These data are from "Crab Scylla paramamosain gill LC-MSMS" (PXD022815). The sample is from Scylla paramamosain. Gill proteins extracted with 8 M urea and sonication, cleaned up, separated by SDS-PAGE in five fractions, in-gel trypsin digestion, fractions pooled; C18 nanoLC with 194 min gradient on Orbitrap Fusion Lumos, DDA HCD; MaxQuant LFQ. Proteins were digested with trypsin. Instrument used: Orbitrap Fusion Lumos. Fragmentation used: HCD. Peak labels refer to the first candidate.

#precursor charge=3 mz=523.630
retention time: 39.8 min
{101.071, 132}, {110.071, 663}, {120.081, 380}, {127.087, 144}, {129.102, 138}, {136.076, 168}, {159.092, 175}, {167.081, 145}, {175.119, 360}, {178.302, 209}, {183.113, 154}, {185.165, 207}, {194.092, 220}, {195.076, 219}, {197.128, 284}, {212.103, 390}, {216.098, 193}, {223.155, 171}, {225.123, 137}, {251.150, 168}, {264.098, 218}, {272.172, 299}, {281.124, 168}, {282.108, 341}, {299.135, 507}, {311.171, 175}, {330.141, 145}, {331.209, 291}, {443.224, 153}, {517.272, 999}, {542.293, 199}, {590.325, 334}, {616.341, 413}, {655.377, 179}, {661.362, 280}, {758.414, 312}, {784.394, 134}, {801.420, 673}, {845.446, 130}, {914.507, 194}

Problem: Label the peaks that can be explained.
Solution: 175.119 = y1, 331.209 = y3, 517.272 = y5, 616.341 = y6, 801.420 = y8, 914.507 = y9, 542.293 = b5, 655.377 = b6, 443.224 = y4-NH3, 784.394 = y8-NH3, 185.165 = a2, 330.141 = internal SQN, 101.071 = immonium Q

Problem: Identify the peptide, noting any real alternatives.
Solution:
#1 VLSQNIIGQVGEVGR (prob. 99%)